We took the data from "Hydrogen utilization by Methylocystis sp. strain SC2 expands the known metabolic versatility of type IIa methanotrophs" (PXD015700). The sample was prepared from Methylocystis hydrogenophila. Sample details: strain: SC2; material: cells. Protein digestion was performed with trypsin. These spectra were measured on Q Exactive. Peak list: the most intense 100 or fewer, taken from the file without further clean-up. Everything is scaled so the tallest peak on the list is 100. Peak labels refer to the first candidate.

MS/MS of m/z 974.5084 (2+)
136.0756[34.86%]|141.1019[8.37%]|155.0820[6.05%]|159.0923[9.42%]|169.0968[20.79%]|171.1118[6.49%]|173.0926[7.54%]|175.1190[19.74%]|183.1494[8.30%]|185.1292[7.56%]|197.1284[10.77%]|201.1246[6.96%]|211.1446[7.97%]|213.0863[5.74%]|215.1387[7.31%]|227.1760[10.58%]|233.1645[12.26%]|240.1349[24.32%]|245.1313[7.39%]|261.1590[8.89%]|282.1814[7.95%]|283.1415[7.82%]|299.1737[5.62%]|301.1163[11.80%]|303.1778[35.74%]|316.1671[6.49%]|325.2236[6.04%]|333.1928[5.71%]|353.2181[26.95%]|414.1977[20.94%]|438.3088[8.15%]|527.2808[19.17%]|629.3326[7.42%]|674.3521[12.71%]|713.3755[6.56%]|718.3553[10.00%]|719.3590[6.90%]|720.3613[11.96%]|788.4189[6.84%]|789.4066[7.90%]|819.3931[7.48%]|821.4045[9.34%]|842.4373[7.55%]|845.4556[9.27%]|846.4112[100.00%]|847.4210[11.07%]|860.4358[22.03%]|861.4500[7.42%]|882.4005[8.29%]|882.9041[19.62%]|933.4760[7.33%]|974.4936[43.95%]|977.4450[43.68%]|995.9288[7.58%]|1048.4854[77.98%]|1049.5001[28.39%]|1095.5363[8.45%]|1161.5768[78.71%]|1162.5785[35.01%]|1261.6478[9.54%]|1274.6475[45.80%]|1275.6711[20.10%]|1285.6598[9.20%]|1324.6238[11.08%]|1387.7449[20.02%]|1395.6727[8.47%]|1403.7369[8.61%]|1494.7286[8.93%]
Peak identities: 175.1190 y1; 303.1778 y2; 846.4112 y7; 977.4450 y8; 1048.4854 y9; 1161.5768 y10; 1274.6475 y11; 1387.7449 y12; 261.1590 b2; 674.3521 b6; 233.1645 a2; 185.1292 IA internal; 227.1760 LL internal; 245.1313 ML internal; 299.1737 GQL internal; 301.1163 DGQ internal; 316.1671 IAM internal; 414.1977 LDGQ internal; 847.4210 y7 isotope; 1162.5785 y10 isotope
Proposed sequence: FLDGQLLIAMPSMLDQR (prob. 99%)
Modifications: none | Molecular formula: C86H142N22O25S2 | Theoretical neutral mass: 1946.9958 Da | Intensity explained: 50% | Order not fixed by the main ion series: F1-L2, D3-Q5, P11-D15